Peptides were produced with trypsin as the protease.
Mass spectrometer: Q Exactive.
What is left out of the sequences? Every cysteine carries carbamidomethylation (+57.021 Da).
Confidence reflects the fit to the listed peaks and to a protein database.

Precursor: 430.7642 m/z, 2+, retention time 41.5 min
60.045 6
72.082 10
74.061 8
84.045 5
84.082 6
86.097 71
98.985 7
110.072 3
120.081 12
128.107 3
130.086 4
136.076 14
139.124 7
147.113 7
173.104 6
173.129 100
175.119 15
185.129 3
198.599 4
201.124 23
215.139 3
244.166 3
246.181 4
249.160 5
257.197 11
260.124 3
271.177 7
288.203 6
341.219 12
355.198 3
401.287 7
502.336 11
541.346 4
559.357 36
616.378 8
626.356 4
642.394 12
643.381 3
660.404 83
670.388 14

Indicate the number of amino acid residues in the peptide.
8 residues long.

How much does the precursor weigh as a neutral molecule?
859.514 Da = 2 × (m/z − 1.00728).

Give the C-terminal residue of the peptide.
R (arginine).

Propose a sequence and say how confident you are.
SLTGTLLR
Match confidence: 99%
Not ruled out: none found

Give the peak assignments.
60.045: a1, 74.061: immonium T, 86.097: immonium L/I, 173.129: a2, 175.119: y1, 201.124: b2, 215.139: LT internal, 260.124: TGT internal, 271.177: y2-17, 288.203: y2, 401.287: y3, 502.336: y4, 541.346: y5-18, 559.357: y5, 642.394: y6-18, 643.381: y6-17, 660.404: y6

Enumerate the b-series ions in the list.
b2.

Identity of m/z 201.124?
Identity of m/z 201.124: b2 - the first 2 residues (SL), charge 1+.

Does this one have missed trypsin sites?
No.